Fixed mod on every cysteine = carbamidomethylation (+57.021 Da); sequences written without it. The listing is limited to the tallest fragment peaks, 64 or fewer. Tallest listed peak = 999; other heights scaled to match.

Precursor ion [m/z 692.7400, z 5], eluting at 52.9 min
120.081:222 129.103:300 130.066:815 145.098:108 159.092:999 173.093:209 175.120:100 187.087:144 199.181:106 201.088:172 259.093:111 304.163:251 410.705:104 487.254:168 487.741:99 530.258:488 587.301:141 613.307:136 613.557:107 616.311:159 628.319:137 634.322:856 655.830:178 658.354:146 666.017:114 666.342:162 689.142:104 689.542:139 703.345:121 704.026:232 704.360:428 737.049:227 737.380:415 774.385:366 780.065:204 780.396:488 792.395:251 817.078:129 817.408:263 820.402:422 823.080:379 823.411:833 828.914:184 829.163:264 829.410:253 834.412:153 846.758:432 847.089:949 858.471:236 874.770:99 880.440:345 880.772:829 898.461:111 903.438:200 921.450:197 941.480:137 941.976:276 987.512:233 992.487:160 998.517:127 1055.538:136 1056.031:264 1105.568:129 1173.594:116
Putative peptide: KAEASFWTAEEVDLSKDIQ[Deamidated]HWESLKPEER
Confidence: confident
Modifications: deamidation on Q19
Molecular formula: C154H231N39O52
Calculated monoisotopic mass: 3458.6630 Da
Matched intensity: 66%
Cleavages seen: 20 of 28
Protein's organism: Homo sapiens
Ion assignments:
mz,ion
159.092,W immonium
847.089,y21+++
634.322,b6+
823.411,y20+++
880.772,y22+++
780.396,y19+++
530.258,y4+
704.360,y17+++
820.402,b7+
737.380,y18+++
941.976,y15++
1056.031,y17++
304.163,y2+
858.471,y7+
987.512,y8+
120.081,F immonium
173.093,internal TA
903.438,b8-H2O+
921.450,b8+
655.830,y10++
201.088,internal AE
487.254,b5+
992.487,b9+
616.311,b6-H2O+
834.412,y13++
658.354,y5+
587.301,y9++
628.319,y15+++
1105.568,y18++
998.517,y16++
1173.594,y9+
666.017,y16+++
259.093,internal EE
898.461,y14++
145.098,internal TA-CO
689.142,p-H2O^5
410.705,b7++
175.120,y1+
487.741,b9-H2O++

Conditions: organism=Homo sapiens. The protease used was trypsin. Ion dissociation was performed by HCD.